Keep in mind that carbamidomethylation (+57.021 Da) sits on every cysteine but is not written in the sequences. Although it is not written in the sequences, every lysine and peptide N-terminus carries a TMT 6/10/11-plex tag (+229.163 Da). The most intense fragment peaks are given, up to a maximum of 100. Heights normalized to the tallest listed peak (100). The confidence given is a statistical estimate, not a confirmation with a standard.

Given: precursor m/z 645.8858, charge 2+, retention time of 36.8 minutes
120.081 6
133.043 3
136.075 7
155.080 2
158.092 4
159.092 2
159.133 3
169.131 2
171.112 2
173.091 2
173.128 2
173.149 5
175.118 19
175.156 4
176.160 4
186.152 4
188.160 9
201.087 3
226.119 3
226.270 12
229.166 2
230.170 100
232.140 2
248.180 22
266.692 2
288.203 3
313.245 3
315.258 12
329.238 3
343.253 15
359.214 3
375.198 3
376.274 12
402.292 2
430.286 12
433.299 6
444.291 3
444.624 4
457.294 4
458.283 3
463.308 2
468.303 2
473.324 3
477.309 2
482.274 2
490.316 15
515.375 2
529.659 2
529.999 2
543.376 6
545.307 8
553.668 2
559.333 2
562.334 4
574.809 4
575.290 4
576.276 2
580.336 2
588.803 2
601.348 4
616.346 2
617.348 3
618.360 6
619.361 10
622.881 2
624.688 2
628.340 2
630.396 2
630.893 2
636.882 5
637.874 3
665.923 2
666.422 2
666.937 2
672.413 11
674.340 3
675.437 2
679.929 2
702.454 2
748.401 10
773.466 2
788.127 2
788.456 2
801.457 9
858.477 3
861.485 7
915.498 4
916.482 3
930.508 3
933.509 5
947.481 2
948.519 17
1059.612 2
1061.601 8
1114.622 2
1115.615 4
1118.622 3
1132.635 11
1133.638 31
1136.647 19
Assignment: LSLEEGGK
ID confidence: 99%
PTMs: only the fixed ones
Molecular formula: C51[13C]8H101N11[15N]2O18
Mass error: -2.0 ppm
Matched intensity: 45%
Backbone bonds with an ion: 7 of 7
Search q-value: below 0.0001
Organism: Homo sapiens
Assigned peaks: 230.17 -> tag ion, 315.26 -> a1, 343.25 -> b1, 376.27 -> y1, 402.29 -> a2, 430.29 -> b2, 433.30 -> y2, 490.32 -> y3, 515.38 -> a3, 543.38 -> b3, 601.35 -> y4-H2O, 619.36 -> y4, 636.88 -> prec-H2O^2+, 672.41 -> b4, 748.40 -> y5, 801.46 -> b5, 858.48 -> b6, 861.49 -> y6, 915.50 -> b7, 930.51 -> y7-H2O, 948.52 -> y7

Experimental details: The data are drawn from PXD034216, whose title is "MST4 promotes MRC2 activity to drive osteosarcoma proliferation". In terms of species, the sample is from Homo sapiens. Experimental condition: strain: SaOS-2; material: osteosarcoma cells; tmt mix: MST4 overexpression and empty vector control, three replicates each. Digest: trypsin. Precursors were fragmented using HCD; instrument: Orbitrap Fusion.